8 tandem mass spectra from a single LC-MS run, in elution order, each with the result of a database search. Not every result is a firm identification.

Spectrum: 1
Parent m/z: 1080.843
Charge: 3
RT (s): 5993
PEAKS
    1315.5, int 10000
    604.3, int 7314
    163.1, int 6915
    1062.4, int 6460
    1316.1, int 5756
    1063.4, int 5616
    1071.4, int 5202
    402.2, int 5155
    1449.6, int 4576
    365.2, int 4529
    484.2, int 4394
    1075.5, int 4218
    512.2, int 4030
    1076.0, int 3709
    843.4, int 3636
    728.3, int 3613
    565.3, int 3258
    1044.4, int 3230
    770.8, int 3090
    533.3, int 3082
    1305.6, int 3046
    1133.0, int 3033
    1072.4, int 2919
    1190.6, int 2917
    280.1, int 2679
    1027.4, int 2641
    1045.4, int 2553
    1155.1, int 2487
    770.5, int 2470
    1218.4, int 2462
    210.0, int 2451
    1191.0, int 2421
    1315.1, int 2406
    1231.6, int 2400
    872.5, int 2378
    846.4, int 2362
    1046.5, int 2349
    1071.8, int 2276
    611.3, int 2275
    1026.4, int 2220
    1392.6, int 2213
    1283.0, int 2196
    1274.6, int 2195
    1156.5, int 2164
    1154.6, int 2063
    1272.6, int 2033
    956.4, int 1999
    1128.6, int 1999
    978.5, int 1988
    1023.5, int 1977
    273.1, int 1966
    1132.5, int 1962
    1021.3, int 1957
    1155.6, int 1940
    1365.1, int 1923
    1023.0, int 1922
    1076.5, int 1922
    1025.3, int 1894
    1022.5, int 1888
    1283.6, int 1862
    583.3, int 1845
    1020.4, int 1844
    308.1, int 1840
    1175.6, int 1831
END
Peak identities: 604.3 -> y5 | 533.3 -> y14³⁺ | 1075.5 -> y20²⁺ | 1133.0 -> y21²⁺ +N | 1190.6 -> y22²⁺ +D | 1315.5 -> y24²⁺ +SY | 1365.1 -> y25²⁺ +V | 308.1 -> b2 +C[Carbamidomethyl]F | 365.2 -> b3 +G | 512.2 -> b4 +F | 611.3 -> b5 +V | 843.4 -> b7-H2O | 280.1 -> a2 | 583.3 -> a5 | 978.5 -> b18²⁺ or y27³⁺ | 1027.4 -> y19²⁺ or y28³⁺
Likeliest peptide: C[Carbamidomethyl]FGFVSYDNPVSAQAAIQSM[Oxidation]NGFQIGMKR selected as M+1
Chance of being right: 80%
Other contenders: nothing close

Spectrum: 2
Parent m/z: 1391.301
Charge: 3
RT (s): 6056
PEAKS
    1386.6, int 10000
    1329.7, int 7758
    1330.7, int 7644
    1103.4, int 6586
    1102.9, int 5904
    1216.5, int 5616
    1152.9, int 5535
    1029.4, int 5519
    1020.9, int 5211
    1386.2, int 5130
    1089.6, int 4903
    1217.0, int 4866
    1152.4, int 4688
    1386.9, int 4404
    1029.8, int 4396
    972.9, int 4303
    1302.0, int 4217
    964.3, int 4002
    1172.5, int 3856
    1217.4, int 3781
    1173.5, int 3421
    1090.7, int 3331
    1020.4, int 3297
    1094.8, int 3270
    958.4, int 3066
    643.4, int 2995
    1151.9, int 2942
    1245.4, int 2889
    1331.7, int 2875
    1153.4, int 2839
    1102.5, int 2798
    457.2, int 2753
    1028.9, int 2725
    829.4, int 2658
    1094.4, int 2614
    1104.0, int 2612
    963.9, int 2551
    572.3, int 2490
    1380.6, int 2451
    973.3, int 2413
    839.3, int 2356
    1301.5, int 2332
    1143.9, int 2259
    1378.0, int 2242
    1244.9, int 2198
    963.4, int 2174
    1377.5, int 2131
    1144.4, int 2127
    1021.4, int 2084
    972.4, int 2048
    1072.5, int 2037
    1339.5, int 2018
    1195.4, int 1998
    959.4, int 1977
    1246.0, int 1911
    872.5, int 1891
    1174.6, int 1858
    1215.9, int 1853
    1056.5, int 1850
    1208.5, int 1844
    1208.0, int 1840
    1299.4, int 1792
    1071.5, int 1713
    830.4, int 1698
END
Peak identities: 457.2 -> y3 +YFK | 572.3 -> y4 +D | 643.4 -> y5 +A | 829.4 -> y7 +SV | 958.4 -> y8 +E | 1071.5 -> y9 +I | 1172.5 -> y10 +T | 1380.6 -> y25²⁺ | 839.3 -> b7 | 972.4 -> b17²⁺ | 1029.4 -> b18²⁺ +I | 1102.9 -> b19²⁺ +F | 1152.4 -> b20²⁺ +V | 1216.5 -> b21²⁺ +Q | 1244.9 -> b22²⁺ +G | 1301.5 -> b23²⁺ +L | 1329.7 -> b24²⁺ +G | 1144.4 -> b31³⁺ | 830.4 -> y7 M+1 | 959.4 -> y8 M+1 | 1173.5 -> y10 M+1
Likeliest peptide: [Carbamyl]-DQGSRHDSEQDNSDNNTIFVQGLGENVTIESVADYFK
Chance of being right: 55%
Other contenders: nothing close

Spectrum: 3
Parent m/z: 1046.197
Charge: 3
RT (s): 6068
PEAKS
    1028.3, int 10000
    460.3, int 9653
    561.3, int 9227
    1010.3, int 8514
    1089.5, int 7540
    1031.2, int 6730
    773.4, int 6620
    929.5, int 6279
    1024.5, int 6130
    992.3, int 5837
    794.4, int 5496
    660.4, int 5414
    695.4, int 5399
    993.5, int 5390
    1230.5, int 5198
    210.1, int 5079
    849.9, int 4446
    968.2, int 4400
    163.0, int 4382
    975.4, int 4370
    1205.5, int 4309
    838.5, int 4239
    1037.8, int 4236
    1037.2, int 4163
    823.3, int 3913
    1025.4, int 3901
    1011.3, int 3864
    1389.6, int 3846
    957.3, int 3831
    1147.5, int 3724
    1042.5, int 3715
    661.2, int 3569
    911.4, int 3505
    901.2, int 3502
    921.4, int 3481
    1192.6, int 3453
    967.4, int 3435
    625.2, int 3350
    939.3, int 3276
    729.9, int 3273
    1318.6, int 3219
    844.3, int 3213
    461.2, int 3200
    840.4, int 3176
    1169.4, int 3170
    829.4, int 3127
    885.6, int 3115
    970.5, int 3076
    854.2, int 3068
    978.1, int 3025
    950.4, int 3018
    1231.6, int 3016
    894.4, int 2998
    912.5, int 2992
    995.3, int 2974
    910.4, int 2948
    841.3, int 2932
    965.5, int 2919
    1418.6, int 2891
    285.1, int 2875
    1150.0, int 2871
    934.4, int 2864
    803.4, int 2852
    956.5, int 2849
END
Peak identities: none
Likeliest peptide: unknown

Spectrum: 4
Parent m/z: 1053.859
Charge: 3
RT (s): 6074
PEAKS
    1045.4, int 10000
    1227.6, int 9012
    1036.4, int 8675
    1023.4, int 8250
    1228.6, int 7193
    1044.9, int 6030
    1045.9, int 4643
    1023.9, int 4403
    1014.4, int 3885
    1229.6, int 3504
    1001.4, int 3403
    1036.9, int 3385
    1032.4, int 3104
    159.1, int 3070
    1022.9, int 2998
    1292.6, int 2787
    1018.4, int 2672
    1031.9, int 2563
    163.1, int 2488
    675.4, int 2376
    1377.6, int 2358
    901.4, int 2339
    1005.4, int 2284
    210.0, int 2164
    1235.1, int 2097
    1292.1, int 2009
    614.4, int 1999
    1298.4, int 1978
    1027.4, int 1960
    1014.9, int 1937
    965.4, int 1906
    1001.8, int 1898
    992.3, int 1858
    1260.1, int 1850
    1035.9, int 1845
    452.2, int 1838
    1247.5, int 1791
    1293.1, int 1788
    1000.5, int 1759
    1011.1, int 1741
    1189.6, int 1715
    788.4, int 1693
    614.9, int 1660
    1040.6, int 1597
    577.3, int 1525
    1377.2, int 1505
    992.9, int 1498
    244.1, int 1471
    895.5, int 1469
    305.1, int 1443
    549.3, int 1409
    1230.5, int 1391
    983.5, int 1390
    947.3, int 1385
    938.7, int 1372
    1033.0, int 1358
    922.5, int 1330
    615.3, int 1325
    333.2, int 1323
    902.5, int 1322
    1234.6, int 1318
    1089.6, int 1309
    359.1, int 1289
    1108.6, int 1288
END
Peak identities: 675.4 -> y6 | 788.4 -> y7 +I | 901.4 -> y8 +L | 1227.6 -> y11 +PND | 614.4 -> y11²⁺ | 1005.4 -> y18²⁺ | 1292.1 -> y24²⁺ | 1377.2 -> y26²⁺ +GL | 577.3 -> b5 | 1014.9 -> b19²⁺ | 1032.4 -> b10-NH3 | 1234.6 -> b12-NH3 or y23²⁺ | 159.1 -> W immonium | 902.5 -> y8 M+1 | 1228.6 -> y11 M+1
Likeliest peptide: GYWGLDASAQTTSHELTIPNDLIGC[Carbamidomethyl]IIGR selected as M+1
Chance of being right: 60%
Other contenders: GYWGLDASAQTTSHELTIPN[Deamidated]DLIGC[Carbamidomethyl]IIGR, probability 10%
A deamidated peptide is hard to tell from a heavier isotope of the unmodified one.

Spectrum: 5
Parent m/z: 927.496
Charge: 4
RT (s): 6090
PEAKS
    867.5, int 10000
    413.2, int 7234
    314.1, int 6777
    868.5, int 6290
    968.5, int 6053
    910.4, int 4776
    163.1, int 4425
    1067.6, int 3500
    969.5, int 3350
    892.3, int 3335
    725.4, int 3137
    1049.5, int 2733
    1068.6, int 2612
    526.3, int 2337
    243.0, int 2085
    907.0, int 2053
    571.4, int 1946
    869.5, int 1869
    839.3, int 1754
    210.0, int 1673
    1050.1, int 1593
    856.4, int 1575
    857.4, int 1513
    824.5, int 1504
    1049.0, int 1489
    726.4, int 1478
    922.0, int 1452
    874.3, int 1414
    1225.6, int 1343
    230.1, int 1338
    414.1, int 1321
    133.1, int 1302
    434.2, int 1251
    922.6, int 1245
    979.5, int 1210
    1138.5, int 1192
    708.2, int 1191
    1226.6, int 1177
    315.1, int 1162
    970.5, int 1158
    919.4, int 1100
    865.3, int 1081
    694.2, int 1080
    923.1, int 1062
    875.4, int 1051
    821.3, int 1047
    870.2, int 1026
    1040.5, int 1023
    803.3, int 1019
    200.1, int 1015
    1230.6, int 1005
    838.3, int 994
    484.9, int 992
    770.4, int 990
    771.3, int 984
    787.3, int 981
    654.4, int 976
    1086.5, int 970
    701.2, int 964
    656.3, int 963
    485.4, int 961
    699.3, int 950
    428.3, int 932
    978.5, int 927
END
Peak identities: 571.4 -> y5 | 699.3 -> y6 +Q | 770.4 -> y7 +A | 867.5 -> y8 +P | 434.2 -> y8²⁺ | 968.5 -> y9 +T | 484.9 -> y9²⁺ | 1067.6 -> y10 +V | 1138.5 -> y11 +A | 1225.6 -> y12 +S | 1049.0 -> y21²⁺ | 243.0 -> b2 +[Carbamyl]-AQ | 314.1 -> b3 +A | 413.2 -> b4 +V | 526.3 -> b5 +L | 654.4 -> b6 +Q | 725.4 -> b7 +A | 824.5 -> b8 +V | 978.5 -> b10-H2O | 979.5 -> b10-NH3 | 414.1 -> b4 M+1 | 726.4 -> b7 M+1 | 868.5 -> y8 M+1 | 969.5 -> y9 M+1 | 1068.6 -> y10 M+1 | 1226.6 -> y12 M+1
Likeliest peptide: [Carbamyl]-AQAVLQAVTAVQTANTPLSGTTVSESAVTPAQSPVLR
Chance of being right: 85%
Other contenders: nothing close

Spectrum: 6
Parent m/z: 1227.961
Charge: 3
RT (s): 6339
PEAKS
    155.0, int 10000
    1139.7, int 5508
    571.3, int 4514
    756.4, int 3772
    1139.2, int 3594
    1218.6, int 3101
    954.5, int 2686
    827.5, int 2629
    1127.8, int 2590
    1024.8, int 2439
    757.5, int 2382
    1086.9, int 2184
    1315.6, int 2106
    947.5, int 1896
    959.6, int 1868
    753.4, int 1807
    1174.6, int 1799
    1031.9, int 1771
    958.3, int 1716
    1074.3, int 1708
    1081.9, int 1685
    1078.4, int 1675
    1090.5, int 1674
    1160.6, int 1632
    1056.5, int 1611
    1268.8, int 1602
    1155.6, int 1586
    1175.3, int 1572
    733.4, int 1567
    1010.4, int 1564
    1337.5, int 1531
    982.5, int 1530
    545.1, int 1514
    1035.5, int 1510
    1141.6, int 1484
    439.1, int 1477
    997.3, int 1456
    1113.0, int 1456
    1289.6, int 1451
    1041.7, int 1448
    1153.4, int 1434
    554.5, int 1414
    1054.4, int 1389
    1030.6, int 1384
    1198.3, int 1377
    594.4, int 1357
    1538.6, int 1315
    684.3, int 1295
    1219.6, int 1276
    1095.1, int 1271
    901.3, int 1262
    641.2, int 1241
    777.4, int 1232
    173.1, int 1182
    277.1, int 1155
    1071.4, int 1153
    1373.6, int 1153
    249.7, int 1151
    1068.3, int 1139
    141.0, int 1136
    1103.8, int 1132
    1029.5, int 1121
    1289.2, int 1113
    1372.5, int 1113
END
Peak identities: 571.3 -> y5 | 756.4 -> y7 +GQ | 827.5 -> y8 +A | 1160.6 -> y11 +MAM | 1315.6 -> y28²⁺ | 753.4 -> b8 | 954.5 -> b10 +NS | 1268.8 -> b13 +VQS | 1090.5 -> b24²⁺ | 1139.7 -> b25²⁺ +V | 1035.5 -> b11-H2O | 1029.5 -> y10 or y22²⁺ | 757.5 -> y7 M+1
Likeliest peptide: AQAALQAVNSVQSGN[Deamidated]LALAASAAAVDAGMAMAGQSPVLR
Chance of being right: 20%
Other contenders: AQAALQAVNSVQ[Deamidated]SGNLALAASAAAVDAGMAMAGQSPVLR, probability 5%
The peaks do not settle the modification site.

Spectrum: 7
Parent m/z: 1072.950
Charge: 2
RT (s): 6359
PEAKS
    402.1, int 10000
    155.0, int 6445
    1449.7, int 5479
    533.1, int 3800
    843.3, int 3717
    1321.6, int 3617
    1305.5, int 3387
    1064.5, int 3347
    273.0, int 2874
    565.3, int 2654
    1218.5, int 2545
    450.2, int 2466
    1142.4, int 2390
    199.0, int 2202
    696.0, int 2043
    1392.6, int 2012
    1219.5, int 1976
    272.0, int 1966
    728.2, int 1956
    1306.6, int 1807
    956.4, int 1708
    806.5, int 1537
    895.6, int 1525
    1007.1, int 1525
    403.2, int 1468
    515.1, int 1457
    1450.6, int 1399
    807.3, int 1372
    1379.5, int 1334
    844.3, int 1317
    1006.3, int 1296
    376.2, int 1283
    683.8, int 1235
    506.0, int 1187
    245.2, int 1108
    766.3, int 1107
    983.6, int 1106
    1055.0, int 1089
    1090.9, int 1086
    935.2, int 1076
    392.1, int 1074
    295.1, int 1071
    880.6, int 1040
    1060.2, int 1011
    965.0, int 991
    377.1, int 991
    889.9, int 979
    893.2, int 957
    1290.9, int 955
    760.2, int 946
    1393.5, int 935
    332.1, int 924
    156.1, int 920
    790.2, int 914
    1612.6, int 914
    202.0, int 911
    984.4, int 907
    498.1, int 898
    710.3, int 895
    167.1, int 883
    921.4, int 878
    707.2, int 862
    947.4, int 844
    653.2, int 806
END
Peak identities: 450.2 -> y3 +FQR | 565.3 -> y4 +D | 728.2 -> y5 +Y | 843.3 -> y6 +D | 956.4 -> y7 +L | 1218.5 -> y9 +FD | 1305.5 -> y10 +S | 653.2 -> y10²⁺ | 1392.6 -> y11 +S | 1449.7 -> y12 +G | 1612.6 -> y13 +Y | 202.0 -> b2 +[Carbamyl]-SA | 273.0 -> b3 +A | 402.1 -> b4 +E | 533.1 -> b5 +M | 710.3 -> y5-H2O | 515.1 -> b5-H2O | 245.2 -> a3 | 403.2 -> b4 M+1 | 844.3 -> y6 M+1 | 1219.5 -> y9 M+1 | 1306.6 -> y10 M+1 | 1393.5 -> y11 M+1 | 1450.6 -> y12 M+1
Likeliest peptide: [Carbamyl]-SAAEMYGSSFDLDYDFQR
Chance of being right: 90%
Other contenders: nothing close

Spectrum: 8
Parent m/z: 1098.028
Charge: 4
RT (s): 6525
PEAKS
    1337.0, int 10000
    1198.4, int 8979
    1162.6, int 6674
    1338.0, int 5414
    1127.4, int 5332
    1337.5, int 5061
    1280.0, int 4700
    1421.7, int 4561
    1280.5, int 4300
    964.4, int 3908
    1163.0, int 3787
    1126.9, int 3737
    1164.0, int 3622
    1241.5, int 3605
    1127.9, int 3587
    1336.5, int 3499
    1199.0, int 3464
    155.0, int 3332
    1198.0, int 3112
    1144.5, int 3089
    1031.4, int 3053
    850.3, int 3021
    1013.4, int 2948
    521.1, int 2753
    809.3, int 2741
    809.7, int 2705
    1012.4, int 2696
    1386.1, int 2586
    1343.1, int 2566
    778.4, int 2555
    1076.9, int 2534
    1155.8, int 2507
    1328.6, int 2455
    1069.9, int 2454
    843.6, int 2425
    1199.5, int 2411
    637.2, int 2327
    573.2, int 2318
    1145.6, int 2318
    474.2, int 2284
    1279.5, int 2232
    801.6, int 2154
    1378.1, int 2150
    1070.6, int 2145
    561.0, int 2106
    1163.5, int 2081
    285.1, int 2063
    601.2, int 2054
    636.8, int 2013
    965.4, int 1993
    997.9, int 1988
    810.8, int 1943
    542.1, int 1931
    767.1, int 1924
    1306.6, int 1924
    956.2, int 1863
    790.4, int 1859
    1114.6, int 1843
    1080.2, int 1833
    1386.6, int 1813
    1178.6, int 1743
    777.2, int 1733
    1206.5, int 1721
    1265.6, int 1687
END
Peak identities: 1241.5 -> y11 | 1012.4 -> y18²⁺ | 1126.9 -> y20²⁺ +DN | 1162.6 -> y21²⁺ +A | 1198.4 -> y22²⁺ +A | 1280.0 -> y23²⁺ +Y | 1337.0 -> y24²⁺ +N | 1386.1 -> y25²⁺ +V | 1421.7 -> y26²⁺ +A | 1031.4 -> b9 | 1013.4 -> b9-H2O | 285.1 -> a3 | 809.3 -> y7-H2O or b15²⁺ | 1144.5 -> y10 or b10
Likeliest peptide: QALVEFEDVLGAC[Carbamidomethyl]NAVNYAADNQIYIAGHPAFVNYSTSQK selected as M+1
Chance of being right: 40%
Other contenders: QALVEFEDVLGAC[Carbamidomethyl]N[Deamidated]AVNYAADNQIYIAGHPAFVNYSTSQK, probability 20%; QALVEFEDVLGAC[Carbamidomethyl]NAVN[Deamidated]YAADNQIYIAGHPAFVNYSTSQK, probability 10%; QALVEFEDVLGAC[Carbamidomethyl]NAVNYAADN[Deamidated]QIYIAGHPAFVNYSTSQK, probability 10%

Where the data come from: Organism of origin: Homo sapiens. Protease: trypsin. Setup: Orbitrap Fusion Lumos, HCD. Fragment masses are of low resolution, good to about 0.5 m/z.